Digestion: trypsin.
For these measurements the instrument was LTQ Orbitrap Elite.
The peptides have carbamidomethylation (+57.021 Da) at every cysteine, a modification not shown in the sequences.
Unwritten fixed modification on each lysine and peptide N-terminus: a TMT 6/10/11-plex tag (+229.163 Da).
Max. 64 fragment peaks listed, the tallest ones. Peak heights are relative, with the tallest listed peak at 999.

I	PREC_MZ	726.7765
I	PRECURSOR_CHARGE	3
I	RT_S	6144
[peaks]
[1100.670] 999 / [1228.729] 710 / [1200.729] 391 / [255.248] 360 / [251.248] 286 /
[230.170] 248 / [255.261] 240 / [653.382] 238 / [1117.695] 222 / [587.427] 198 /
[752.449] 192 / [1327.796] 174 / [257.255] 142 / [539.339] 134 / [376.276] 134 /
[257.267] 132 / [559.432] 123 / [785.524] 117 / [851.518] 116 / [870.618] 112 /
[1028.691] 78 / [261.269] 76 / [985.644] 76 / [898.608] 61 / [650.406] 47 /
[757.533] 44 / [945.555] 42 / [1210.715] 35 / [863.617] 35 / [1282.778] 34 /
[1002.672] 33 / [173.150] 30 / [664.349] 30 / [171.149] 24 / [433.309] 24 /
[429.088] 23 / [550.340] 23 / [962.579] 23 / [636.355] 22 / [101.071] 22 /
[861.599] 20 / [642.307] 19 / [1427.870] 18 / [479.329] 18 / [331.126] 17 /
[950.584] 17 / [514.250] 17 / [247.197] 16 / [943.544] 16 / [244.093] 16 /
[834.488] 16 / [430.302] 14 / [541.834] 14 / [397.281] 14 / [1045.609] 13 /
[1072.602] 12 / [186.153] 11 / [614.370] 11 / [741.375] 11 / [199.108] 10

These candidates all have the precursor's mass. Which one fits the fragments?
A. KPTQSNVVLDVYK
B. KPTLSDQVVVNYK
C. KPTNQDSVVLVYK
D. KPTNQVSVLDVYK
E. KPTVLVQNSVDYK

KPTLSDQVVVNYK (B). Matched b and y ions: 4 for A, 13 for B, 4 for C, 4 for D and 4 for E.

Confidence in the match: confident, 99%
Assigned peaks: 101.071 = immonium Q, 199.108 = internal PT, 230.170 = intact tag, 244.093 = internal DQ, 331.126 = internal SDQ, 376.276 = y1, 514.250 = internal PTLSD, 539.339 = y2, 541.834 = b6-18^2, 559.432 = a1, 587.427 = b1, 636.355 = y3-17, 642.307 = internal PTLSDQ, 653.382 = y3, 752.449 = y4, 757.533 = a3, 785.524 = b3, 834.488 = y5-17, 851.518 = y5, 870.618 = a4, 898.608 = b4, 950.584 = y6, 985.644 = b5, 1100.670 = b6, 1200.729 = a7, 1210.715 = b7-18, 1228.729 = b7, 1327.796 = b8